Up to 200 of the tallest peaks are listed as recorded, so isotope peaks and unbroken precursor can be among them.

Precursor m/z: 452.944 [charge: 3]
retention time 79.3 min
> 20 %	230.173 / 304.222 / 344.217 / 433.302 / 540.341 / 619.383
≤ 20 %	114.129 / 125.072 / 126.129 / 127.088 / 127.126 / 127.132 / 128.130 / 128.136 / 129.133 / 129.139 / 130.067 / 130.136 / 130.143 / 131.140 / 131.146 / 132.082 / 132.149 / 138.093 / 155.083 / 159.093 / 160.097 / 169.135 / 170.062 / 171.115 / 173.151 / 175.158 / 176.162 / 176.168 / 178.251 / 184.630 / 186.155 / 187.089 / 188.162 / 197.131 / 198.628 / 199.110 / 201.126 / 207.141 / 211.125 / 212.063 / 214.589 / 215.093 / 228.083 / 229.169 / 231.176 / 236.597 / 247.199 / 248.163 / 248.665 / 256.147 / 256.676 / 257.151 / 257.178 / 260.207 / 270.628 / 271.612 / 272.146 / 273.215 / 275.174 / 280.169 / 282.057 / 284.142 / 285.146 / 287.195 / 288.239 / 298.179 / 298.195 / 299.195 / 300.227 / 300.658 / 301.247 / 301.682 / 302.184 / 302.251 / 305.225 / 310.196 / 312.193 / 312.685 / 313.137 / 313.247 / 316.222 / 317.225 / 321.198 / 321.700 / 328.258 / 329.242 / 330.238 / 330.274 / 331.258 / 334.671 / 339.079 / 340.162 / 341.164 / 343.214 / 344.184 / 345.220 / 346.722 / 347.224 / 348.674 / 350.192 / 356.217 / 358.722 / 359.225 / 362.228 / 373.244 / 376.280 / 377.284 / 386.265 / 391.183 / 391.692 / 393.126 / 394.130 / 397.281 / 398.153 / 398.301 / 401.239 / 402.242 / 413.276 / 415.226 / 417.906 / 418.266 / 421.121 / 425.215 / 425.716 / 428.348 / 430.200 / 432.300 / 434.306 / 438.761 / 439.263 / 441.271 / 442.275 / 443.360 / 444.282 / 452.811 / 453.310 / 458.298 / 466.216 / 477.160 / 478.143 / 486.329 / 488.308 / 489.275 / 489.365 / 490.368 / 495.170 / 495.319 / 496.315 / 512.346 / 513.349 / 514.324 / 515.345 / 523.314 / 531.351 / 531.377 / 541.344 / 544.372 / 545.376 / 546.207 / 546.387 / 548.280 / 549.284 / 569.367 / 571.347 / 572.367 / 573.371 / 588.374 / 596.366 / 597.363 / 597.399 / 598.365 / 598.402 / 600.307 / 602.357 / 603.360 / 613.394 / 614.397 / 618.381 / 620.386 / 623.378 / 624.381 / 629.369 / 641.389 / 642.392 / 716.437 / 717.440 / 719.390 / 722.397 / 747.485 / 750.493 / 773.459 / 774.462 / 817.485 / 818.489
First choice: [+229.1629]-NPVTPWGK[+229.1629]
How sure: 99%
Modified residues: a TMT 6/10/11-plex tag on the N-terminus and a TMT 6/10/11-plex tag on K8
Formula: C58[13C]8H103N13[15N]2O15
Matched intensity: 73%
Bonds covered: 7 of 7
Organism: Desulfitobacterium hafniense
Measured neutral mass: 1355.810 Da
Assignments: y1 (376.280), y2 (433.302), y3 (619.383), y3^2+ (310.196), y4 (716.437), y4^2+ (358.722), y5 (817.485), b1 (344.217), b2 (441.271), b3 (540.341), b4 (641.389), y3-NH3 (602.357), y3-NH3^2+ (301.682), b3-NH3 (523.314), b4-H2O (623.378), a1 (316.222), a2 (413.276), a3 (512.346), a4 (613.394), internal PV-CO (169.135), internal TP-CO (171.115), internal PV (197.131), internal TP (199.110), internal VT (201.126), internal PW-CO (256.147), internal PVT-H2O (280.169), internal PW (284.142), internal PVT (298.179), internal PWG (341.164), imm. W (159.093), intact tag (230.173), tag reporter (126.129), tag reporter (127.126), tag reporter (127.132), tag reporter (128.130), tag reporter (128.136), tag reporter (129.133), tag reporter (129.139), tag reporter (130.136), tag reporter (130.143), tag reporter (131.140), tag reporter (131.146), tag reporter isotope (132.149), imm. W isotope (160.097), intact tag isotope (231.176), internal PW-CO isotope (257.151), internal PW isotope (285.146), y3-NH3^2+ isotope (302.184), a1 isotope (317.225), b1 isotope (345.220), y4^2+ isotope (359.225), y1 isotope (377.284), y2 isotope (434.306), b2 isotope (442.275), a3 isotope (513.349), b3 isotope (541.344), y3-NH3 isotope (603.360), a4 isotope (614.397), y3 isotope (620.386), b4-H2O isotope (624.381), b4 isotope (642.392), y4 isotope (717.440), y5 isotope (818.489)

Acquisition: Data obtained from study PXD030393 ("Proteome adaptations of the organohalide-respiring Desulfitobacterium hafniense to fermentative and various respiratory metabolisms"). Species: Desulfitobacterium hafniense DCB-2. Conditions of this sample: strain: DCB-2; material: cells; extract: OFF-Gel peptide fraction; fraction: 12. The protease used was trypsin. The spectra come from Orbitrap Fusion Lumos, and fragmentation was by HCD.